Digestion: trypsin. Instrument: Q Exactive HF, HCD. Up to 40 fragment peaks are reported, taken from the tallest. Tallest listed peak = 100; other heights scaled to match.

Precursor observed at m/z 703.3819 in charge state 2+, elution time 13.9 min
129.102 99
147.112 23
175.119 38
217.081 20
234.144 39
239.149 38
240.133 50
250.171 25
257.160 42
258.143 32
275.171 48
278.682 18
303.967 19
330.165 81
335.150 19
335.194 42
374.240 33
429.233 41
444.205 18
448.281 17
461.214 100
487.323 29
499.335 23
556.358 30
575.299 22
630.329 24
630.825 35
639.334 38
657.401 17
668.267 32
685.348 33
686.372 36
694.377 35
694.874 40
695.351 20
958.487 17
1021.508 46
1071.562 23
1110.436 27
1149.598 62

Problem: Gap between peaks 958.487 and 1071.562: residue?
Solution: The two peaks differ by 113.075; this matches leucine or isoleucine (L/I), residue mass 113.084.

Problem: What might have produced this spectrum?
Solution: KQKTEDEVLTSK [99%]

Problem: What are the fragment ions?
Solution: y1 at 147.112, y2 at 234.144, y3 at 335.194, y4 at 448.281, y9 at 1021.508, y10 at 1149.598, y10²⁺ at 575.299, y11²⁺ at 639.334, b2 at 257.160, b8 at 958.487, b9 at 1071.562, b11²⁺ at 630.329, y1-H2O at 129.102, y11-NH3²⁺ at 630.825, b2-H2O at 239.149, b2-NH3 at 240.133, parent-H2O²⁺ at 694.377, parent-NH3²⁺ at 694.874

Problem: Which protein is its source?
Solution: Telomerase RNA component interacting RNase (TRIR, Q9BQ61), residues 135 to 146.